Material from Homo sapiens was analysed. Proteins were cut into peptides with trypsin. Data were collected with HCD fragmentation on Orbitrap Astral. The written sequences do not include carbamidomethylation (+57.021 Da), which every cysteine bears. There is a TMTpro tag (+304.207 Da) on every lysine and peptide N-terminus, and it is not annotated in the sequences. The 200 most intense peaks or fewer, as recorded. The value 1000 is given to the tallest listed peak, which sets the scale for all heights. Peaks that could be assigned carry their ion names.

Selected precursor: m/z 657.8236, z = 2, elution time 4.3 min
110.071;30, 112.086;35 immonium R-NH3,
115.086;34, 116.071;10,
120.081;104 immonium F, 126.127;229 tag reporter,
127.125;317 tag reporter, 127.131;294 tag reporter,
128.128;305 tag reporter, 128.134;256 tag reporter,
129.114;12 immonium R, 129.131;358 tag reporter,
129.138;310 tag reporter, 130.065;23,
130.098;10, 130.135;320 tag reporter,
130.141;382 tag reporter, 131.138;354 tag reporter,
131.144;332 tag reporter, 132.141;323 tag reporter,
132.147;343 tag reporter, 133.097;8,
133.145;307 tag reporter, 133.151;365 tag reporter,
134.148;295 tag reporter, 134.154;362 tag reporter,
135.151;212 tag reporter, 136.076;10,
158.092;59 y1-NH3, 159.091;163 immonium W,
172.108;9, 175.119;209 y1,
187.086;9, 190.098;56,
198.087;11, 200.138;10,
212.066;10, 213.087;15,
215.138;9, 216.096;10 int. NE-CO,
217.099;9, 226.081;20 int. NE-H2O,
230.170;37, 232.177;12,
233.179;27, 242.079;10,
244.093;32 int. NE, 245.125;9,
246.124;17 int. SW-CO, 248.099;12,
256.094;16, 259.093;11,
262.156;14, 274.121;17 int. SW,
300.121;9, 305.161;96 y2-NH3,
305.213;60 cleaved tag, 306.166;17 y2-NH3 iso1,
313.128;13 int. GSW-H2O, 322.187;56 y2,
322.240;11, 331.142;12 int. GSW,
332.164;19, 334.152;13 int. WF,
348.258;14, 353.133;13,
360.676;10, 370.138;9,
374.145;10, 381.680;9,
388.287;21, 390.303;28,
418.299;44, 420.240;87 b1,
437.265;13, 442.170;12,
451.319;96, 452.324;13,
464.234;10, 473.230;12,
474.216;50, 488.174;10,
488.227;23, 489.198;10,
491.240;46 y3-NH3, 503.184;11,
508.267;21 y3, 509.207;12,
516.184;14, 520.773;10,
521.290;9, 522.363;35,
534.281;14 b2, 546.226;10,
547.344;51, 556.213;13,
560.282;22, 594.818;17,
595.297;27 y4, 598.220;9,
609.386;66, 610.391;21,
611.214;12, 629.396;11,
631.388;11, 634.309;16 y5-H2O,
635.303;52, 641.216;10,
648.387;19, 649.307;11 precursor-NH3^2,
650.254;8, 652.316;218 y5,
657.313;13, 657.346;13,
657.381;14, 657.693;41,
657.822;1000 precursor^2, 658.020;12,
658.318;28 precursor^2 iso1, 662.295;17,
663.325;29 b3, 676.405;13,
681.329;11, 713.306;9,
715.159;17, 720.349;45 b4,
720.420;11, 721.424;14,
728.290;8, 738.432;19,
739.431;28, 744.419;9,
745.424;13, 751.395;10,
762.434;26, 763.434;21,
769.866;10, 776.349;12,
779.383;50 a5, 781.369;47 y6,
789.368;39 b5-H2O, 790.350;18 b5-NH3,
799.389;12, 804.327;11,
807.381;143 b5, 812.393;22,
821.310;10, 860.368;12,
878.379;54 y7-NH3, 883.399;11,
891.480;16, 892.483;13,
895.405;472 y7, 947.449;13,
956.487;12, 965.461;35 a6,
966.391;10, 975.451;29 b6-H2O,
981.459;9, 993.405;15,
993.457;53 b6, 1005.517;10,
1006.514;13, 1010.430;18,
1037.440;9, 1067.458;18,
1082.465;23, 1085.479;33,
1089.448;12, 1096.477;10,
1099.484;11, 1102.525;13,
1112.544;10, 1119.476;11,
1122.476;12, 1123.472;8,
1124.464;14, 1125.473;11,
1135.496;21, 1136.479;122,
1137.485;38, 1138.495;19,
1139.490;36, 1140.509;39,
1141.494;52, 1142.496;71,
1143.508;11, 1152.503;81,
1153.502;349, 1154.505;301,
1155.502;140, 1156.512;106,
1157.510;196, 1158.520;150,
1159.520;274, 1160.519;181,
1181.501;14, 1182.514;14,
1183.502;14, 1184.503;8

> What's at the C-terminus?
Arginine (R)

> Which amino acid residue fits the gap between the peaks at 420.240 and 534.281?
The distance between the peaks is 114.041, which fits the residue mass of asparagine (N), 114.043.

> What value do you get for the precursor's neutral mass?
1313.633 Da, from (m/z − 1.00728) × 2.

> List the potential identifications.
DNEGSWFR
Certainty: 99%
Further peaks fit a co-eluting peptide: IETNENNLESAK/3 at m/z 657.36, with y1 451.319, b2 547.344, y3 609.386, b3 648.387, y4 738.432, b4 762.434, b6 1005.517